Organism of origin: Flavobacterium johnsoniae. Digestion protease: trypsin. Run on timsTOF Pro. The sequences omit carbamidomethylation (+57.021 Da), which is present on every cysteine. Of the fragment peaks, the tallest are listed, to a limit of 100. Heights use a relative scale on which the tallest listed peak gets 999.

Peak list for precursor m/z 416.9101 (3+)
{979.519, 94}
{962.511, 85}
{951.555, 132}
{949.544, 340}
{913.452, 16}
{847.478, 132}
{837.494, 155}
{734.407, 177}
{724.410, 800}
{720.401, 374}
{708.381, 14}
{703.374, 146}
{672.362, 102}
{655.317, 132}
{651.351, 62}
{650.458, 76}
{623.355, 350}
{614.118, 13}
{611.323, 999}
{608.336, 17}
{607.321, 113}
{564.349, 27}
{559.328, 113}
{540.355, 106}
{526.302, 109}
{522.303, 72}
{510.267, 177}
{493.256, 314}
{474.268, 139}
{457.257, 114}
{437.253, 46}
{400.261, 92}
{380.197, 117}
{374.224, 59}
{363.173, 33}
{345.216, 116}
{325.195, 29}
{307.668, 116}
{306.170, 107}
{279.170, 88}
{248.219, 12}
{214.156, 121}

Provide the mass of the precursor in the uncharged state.
The value is 1247.708 Da, the product of (m/z − 1.00728) and 3.

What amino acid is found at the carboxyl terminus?
R = arginine.

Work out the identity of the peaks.
306.17 is y5²⁺; 474.27 is y4; 611.32 is y5; 724.41 is y6; 837.49 is y7; 951.56 is y8

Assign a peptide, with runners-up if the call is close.
  SIPNILHEIGR | almost certain

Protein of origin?
Putative hemolysin (SAMN05444388_10825, A0A1M5R6E0), residues 331 to 341 (not unique: other genes encoding it, 1).

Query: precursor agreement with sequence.
The m/z should be 416.9068 in theory, so the error is +7.9 ppm.

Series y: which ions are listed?
y4, y5, y6, y7 and y8.

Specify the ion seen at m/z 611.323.
The ion observed at m/z 611.323 is y5. It represents the last 5 residues (HEIGR), charge 1+.